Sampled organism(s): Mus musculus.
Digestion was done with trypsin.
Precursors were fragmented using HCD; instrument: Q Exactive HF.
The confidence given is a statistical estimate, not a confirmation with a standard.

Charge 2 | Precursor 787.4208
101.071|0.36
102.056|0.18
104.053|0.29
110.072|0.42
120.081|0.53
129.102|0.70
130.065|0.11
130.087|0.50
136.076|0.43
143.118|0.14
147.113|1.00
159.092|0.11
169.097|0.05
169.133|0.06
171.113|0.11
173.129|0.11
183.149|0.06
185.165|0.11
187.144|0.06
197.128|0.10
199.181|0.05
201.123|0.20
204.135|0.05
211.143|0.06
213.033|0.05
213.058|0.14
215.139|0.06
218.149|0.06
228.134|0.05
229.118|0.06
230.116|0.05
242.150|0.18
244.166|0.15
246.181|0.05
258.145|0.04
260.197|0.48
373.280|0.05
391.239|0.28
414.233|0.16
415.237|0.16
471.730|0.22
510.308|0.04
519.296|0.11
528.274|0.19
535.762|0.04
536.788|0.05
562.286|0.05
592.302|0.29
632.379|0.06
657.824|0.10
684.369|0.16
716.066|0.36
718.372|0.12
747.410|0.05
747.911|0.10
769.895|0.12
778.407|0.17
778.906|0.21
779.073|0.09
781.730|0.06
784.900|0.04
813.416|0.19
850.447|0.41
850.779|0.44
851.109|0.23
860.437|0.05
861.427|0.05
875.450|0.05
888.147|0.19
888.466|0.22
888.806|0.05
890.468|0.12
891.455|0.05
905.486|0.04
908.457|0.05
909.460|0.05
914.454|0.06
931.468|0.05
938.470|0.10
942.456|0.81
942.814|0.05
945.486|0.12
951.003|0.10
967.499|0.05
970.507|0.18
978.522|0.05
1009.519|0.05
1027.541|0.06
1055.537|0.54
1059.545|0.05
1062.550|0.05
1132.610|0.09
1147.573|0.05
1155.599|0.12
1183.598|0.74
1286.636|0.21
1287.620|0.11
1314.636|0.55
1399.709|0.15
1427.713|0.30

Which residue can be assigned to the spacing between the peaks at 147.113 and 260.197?
Delta = 113.084; match: leucine or isoleucine (L/I) (residue mass 113.084).

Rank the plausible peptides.
GLRDLEEEIQMLK
How sure: 99%
Alternative assignments: none found

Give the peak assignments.
y1 147.113, y2 260.197, y3 391.239, y4 519.296, y5 632.379, y7 890.468, b2 171.113, b6 684.369, b7 813.416, b8 942.456, b8 2+ 471.730, b9 1055.537, b9 2+ 528.274, b10 1183.598, b10 2+ 592.302, b11 1314.636, b11 2+ 657.824, b12 1427.713, y1-H2O 129.102, y1-NH3 130.087, a2 143.118, a8 914.454, a9 1027.541, a10 1155.599, a11 1286.636, p-H2O 2+ 778.407, p-NH3 2+ 778.906, int. DL-CO 201.123, int. DL 229.118, int. IQ 242.150, imm. Q 101.071, imm. E 102.056, imm. M 104.053